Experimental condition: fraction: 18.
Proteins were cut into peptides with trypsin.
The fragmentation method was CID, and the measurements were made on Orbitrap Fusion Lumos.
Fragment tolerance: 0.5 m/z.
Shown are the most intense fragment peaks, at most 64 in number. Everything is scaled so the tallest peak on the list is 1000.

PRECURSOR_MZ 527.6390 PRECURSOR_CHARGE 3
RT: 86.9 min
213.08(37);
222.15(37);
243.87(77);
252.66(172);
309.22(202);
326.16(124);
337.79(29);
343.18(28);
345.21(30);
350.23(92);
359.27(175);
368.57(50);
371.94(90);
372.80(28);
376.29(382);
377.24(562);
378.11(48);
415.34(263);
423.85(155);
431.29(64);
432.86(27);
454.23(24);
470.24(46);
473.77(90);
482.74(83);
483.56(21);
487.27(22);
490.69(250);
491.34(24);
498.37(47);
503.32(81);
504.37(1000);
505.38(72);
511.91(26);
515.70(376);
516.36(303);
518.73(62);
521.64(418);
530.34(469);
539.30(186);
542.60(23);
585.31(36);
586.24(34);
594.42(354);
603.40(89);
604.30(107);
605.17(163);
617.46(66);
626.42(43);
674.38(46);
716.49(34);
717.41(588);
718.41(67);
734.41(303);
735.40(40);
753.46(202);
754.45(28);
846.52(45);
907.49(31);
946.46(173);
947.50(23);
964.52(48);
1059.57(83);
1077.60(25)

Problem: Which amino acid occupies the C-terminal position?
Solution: Residue: lysine (K).

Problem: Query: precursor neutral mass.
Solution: Result 1579.895 Da; calc: (m/z − 1.00728) × 3.

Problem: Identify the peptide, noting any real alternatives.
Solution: (tmt)-SADTLW(kyn)GIQK(tmt)
Conf.: highly likely, 90%

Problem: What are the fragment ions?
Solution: 309.22 (y3++), 337.79 (y4++), 350.23 (b5-H2O++), 359.27 (b5++ or y1-NH3), 376.29 (y1), 432.86 (y5++), 454.23 (b6++), 473.77 (b7-H2O++), 482.74 (b7++), 487.27 (y2-NH3), 503.32 (b3), 504.37 (y2), 505.38 (y2 isotope), 521.64 (precursor-H2O+++), 530.34 (b8-H2O++), 539.30 (b8++), 594.42 (b9-H2O++), 603.40 (b9++), 604.30 (b4), 617.46 (y3), 674.38 (y4), 717.41 (b5), 718.41 (b5 isotope), 907.49 (b6), 946.46 (b7-H2O), 947.50 (b7-H2O isotope), 964.52 (b7), 1059.57 (b8-H2O), 1077.60 (b8)

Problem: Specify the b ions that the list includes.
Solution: b3, b4, b5, b6, b7, b8 and b9.

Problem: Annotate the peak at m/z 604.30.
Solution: Ion b4 is the peak at m/z 604.30: the first 4 residues (SADT), charge 1+.

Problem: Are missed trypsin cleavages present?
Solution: Zero.

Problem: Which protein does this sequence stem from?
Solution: L-lactate dehydrogenase A chain (LDHA, P00338), residues 319 to 328.